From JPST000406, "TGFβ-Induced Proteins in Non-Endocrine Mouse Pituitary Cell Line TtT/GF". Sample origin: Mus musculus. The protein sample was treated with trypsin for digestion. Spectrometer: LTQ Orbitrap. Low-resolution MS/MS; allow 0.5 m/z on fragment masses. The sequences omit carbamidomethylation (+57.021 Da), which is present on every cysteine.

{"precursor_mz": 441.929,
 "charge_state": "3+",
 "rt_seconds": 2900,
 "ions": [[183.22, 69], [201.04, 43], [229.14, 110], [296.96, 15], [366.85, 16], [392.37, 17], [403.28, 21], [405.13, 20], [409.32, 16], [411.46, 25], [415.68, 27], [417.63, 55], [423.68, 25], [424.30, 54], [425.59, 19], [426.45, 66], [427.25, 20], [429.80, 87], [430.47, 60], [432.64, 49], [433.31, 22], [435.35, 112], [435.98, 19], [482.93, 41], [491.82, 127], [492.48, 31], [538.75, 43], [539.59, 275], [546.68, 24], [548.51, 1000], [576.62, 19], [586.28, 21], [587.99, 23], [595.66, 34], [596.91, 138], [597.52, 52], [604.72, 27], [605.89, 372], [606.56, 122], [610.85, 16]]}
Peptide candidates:
  LDLIHESILHK[Label:13C(6)] (near certain, 99%)
Formula: C54[13C]6H100N16O17
Share of listed intensity explained: 66%
Bonds covered: 5 of 10
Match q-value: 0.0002
Protein: Eukaryotic translation initiation factor 4 gamma 2 (Eif4g2, Q62448)
Organism: Mus musculus
Observed mass: 1322.765 Da
Matched peaks: 201.04 [a2] | 229.14 [b2] | 403.28 [y3] | 435.35 [y7^2] | 491.82 [y8^2] | 539.59 [y9-H2O^2] | 548.51 [y9^2] | 596.91 [y10-H2O^2] | 605.89 [y10^2]